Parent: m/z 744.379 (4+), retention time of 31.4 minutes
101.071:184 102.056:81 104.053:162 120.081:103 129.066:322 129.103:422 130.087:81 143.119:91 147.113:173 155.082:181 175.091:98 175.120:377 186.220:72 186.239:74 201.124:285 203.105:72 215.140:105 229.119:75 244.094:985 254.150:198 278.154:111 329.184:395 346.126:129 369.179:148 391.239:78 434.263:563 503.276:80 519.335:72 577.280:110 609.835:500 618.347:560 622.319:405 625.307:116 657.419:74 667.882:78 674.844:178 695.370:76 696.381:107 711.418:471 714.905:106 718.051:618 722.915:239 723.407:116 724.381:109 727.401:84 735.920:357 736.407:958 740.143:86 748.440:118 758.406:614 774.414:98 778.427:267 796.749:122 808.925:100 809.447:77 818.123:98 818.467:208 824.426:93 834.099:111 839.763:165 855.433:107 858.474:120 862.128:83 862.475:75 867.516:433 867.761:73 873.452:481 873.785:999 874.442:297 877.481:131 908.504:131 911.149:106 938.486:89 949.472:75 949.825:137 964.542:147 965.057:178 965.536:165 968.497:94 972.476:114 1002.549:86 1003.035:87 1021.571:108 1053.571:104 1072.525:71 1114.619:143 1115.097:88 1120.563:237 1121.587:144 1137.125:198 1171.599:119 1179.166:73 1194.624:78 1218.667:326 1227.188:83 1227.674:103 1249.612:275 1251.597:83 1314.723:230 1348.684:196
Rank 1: AGDITEDPATKDLTVVVEDQETQKLMK, 0.99
Elemental formula: C126H212N32O48S; Share of listed intensity explained: 37%; Cleavages seen: 21 of 26; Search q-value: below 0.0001; Protein: Quinone-modifying oxidoreductase subunit QmoA (SAMN02745219_03059, A0A1M6L541); Location: 314-340; Residues the ladder does not order: P8-T10, D12-L13, T14-V15, T22-Q23
Ions assigned: {"147.11": "y1", "278.15": "y2", "391.24": "y3", "519.34": "y4", "748.44": "y6", "877.48": "y7", "503.28": "y8 2+", "1120.56": "y9", "1249.61": "y10", "625.31": "y10 2+", "1348.68": "y11", "674.84": "y11 2+", "724.38": "y12 2+", "824.43": "y14 2+", "938.49": "y16 2+", "1002.55": "y17 2+", "1137.13": "y20 2+", "758.41": "y20 3+", "1194.62": "y21 2+", "796.75": "y21 3+", "839.76": "y22 3+", "873.45": "y23 3+", "911.15": "y24 3+", "949.47": "y25 3+", "968.50": "y26 3+", "129.07": "b2", "244.09": "b3", "129.10": "y1-H2O", "130.09": "y1-NH3", "101.07": "a2", "346.13": "int. TED", "102.06": "immonium E", "104.05": "immonium M", "873.79": "y23 3+ isotope"}

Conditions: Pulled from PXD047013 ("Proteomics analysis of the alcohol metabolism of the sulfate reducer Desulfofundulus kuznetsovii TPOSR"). Taxonomy: Desulfofundulus sp. TPOSR. Recorded for this sample: strain: TPOSR (DSM 110707); genome: GCF_011393055.1; material: cells; treatment: lactate (20 mM) as electron donor; time: mid-exponential phase. Peptides were produced with trypsin as the protease. The instrument was Orbitrap Exploris 480, and the fragmentation method was HCD.